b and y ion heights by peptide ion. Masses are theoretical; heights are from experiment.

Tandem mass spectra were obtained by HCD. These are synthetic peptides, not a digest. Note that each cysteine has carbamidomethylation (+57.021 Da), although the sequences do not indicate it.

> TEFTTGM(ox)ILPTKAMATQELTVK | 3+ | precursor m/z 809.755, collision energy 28
147.113: 25 y1
231.098: 65 b2
246.181: 10 y2
378.166: 11 b3
709.390: 100 y13^2
717.414: 42 y6
765.932: 10 y14^2
818.462: 10 y7
889.499: 11 y8
895.991: 13 y16^2
924.502: 37 y17^2
975.026: 35 y18^2
1020.539: 12 y9
1025.550: 35 y19^2
1099.084: 61 y20^2
1417.772: 25 y13

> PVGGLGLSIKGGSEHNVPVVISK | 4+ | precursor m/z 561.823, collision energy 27
147.113: 2 y1
197.128: 10 b2
234.145: 4 y2
254.150: 1 b3
311.171: 1 b4
321.713: 2 y6^2
347.229: 2 y3
371.247: 1 y7^2
424.255: 1 b5
428.269: 1 y8^2
446.297: 1 y4
463.921: 6 b15^3
481.277: 1 b6
484.272: 1 y14^3
496.798: 2 y9^2
501.935: 19 b16^3
521.967: 1 y15^3
534.958: 16 b17^3
545.366: 1 y5
550.977: 1 y16^3
562.327: 100 b13^2
567.309: 1 b18^3
588.672: 1 y17^3
594.361: 1 b7
600.332: 2 b19^3
607.679: 2 y18^3
626.848: 2 b14^2
633.346: 2 y12^2
633.355: 2 b20^3
642.419: 18 y6
645.374: 1 y19^3
661.857: 4 y13^2
664.381: 2 y20^3
681.393: 1 b8
683.388: 37 y21^3
695.378: 1 b15^2
716.411: 9 y22^3
725.904: 2 y14^2
741.487: 2 y7
752.399: 1 b16^2
782.446: 1 y15^2
794.477: 1 b9
801.934: 1 b17^2
825.962: 2 y16^2
855.530: 2 y8
882.504: 1 y17^2
899.994: 1 b19^2
911.015: 1 y18^2
949.528: 1 b20^2

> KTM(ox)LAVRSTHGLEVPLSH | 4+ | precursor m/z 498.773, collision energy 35
156.077: 100 y1
227.126: 18 y4^2
230.150: 1 b2
243.109: 43 y2
356.193: 8 y3
381.210: 13 b10^3
400.217: 18 b11^3
437.912: 5 b12^3
453.246: 57 y4
480.926: 20 b13^3
490.269: 4 b4
494.764: 10 y9^2
502.781: 4 b9^2
513.949: 2 b14^3
546.299: 1 b15^3
552.314: 9 y5
561.307: 1 b5
571.311: 6 b10^2
588.314: 1 y16^3
599.822: 20 b11^2
621.996: 3 y17^3
656.364: 8 b12^2
681.357: 6 y6
720.885: 18 b13^2
751.907: 1 y14^2
770.419: 7 b14^2
851.462: 2 y8

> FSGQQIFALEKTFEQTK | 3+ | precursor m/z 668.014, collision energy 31
147.113: 36 y1
235.108: 52 b2
248.160: 16 y2
292.129: 4 b3
376.219: 9 y3
420.188: 10 b4
441.240: 5 y7^2
505.262: 10 y4
548.246: 7 b5
562.303: 11 y9^2
597.822: 17 y10^2
652.330: 15 y5
661.330: 11 b6
671.356: 56 y11^2
727.898: 44 y12^2
753.378: 29 y6
791.927: 45 y13^2
855.957: 12 y14^2
881.473: 25 y7
884.467: 100 y15^2
927.983: 91 y16^2
1010.515: 20 y8
1123.599: 22 y9
1194.636: 22 y10
1341.705: 24 y11

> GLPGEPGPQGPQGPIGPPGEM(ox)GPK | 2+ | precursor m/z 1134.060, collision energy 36
147.113: 4 y1
171.113: 2 b2
244.166: 27 y2
268.166: 4 b3
301.187: 45 y3
325.187: 7 b4
448.222: 27 y4
454.230: 15 b5
551.282: 14 b6
577.265: 7 y5
608.304: 7 b7
634.286: 9 y6
689.345: 3 y14^2
705.357: 3 b8
717.856: 4 y15^2
731.339: 38 y7
828.392: 83 y8
830.412: 28 y17^2
833.415: 7 b9
858.922: 10 y18^2
885.413: 100 y9
890.437: 9 b10
907.449: 80 y19^2
987.489: 10 b11
998.498: 3 y10
1049.007: 8 y22^2
1095.550: 40 y11
1152.572: 48 y12
1172.569: 3 b13
1269.622: 10 b14
1377.683: 25 y14
1434.705: 27 y15
1659.816: 6 y17
1813.890: 8 y19

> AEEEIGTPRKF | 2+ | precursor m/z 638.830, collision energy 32
166.086: 16 y1
201.087: 54 b2
330.130: 23 b3
459.172: 38 b4
547.335: 35 y4
705.404: 100 y6
818.488: 61 y7
947.531: 23 y8
1076.573: 17 y9

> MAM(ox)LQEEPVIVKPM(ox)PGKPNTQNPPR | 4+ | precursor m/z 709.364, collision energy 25
175.119: 6 y1
203.085: 15 b2
272.172: 4 y2
350.120: 88 b3
369.224: 5 y3
462.238: 14 y8^2
463.204: 28 b4
483.267: 4 y4
483.914: 6 y13^3
526.612: 6 y14^3
591.263: 24 b5
597.330: 9 y16^3
603.323: 16 y11^2
662.703: 100 y18^3
693.362: 47 b12^2
705.717: 21 y19^3
712.374: 5 y6
720.305: 15 b6
725.367: 40 y13^2
748.732: 86 y20^3
789.414: 14 y14^2
791.418: 69 y21^3
826.417: 12 y7
829.113: 65 y22^3
838.949: 12 y15^2
849.348: 12 b7
878.124: 17 y23^3
895.491: 7 y16^2
923.469: 22 y8
956.491: 5 b17^2
993.551: 37 y18^2
1058.073: 10 y19^2
1122.594: 8 y20^2

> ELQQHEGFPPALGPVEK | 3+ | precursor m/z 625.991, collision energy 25
147.113: 1 y1
243.134: 1 b2
276.155: 1 y2
321.695: 1 y6^2
405.740: 4 y8^2
454.266: 100 y9^2
472.277: 2 y4
485.225: 2 b8^2
499.251: 1 b4
529.298: 7 y5
533.751: 3 b9^2
582.278: 1 b10^2
617.796: 1 b11^2
642.382: 5 y6
689.362: 1 y13^2
702.849: 1 b13^2
713.419: 5 y7
753.391: 1 y14^2
765.353: 1 b6
810.472: 36 y8
817.420: 2 y15^2
822.374: 1 b7
907.525: 10 y9
969.442: 19 b8
1066.495: 1 b9
1234.585: 1 b11

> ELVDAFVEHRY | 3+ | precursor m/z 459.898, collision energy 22
182.081: 1 y1
238.124: 1 y3^2
243.134: 3 b2
302.646: 1 y4^2
338.182: 1 y2
342.202: 1 b3
352.180: 3 y5^2
425.714: 12 y6^2
457.229: 1 b4
461.233: 25 y7^2
475.241: 4 y3
518.746: 100 y8^2
528.266: 1 b5
568.280: 54 y9^2
604.284: 6 y4
624.822: 2 y10^2
675.335: 1 b6
703.352: 4 y5
850.421: 1 y6
921.458: 1 y7
1036.485: 1 y8